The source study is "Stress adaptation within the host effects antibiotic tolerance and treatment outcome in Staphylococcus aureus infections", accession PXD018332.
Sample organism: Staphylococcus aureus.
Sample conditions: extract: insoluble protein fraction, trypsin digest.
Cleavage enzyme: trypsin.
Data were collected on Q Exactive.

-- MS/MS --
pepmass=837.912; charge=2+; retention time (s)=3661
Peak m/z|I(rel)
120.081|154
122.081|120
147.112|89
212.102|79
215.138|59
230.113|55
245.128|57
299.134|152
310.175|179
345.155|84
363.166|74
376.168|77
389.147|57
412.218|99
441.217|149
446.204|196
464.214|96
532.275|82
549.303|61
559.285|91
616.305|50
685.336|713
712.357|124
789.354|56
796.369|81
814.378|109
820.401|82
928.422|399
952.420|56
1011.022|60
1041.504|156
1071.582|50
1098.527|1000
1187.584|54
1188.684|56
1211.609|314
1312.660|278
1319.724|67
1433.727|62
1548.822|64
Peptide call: FSQTLGINEPFMYK
ID confidence: near certain
PTMs: none
Chemical formula: C78H115N17O22S
Theoretical neutral mass: 1673.8123 Da
Matched intensity: 78%
Bonds covered: 10 of 13
From protein: Alanine--tRNA ligase (alaS, P67010)
Neutral mass: 1673.809 Da
Residues whose order the peaks leave open: F1-Q3, P10-F11
Fragment ions: 120.081 -> imm. F; 147.112 -> y1; 212.102 -> int. QT-H2O; 215.138 -> int. TL; 230.113 -> int. QT; 245.128 -> int. PF; 310.175 -> y2; 345.155 -> b3-H2O; 363.166 -> b3; 376.168 -> int. PFM; 441.217 -> y3; 446.204 -> b4-H2O; 464.214 -> b4; 559.285 -> b5-H2O; 616.305 -> b6-H2O; 685.336 -> y5; 796.369 -> y6-H2O; 814.378 -> y6; 928.422 -> y7; 1041.504 -> y8; 1098.527 -> y9; 1211.609 -> y10; 1312.660 -> y11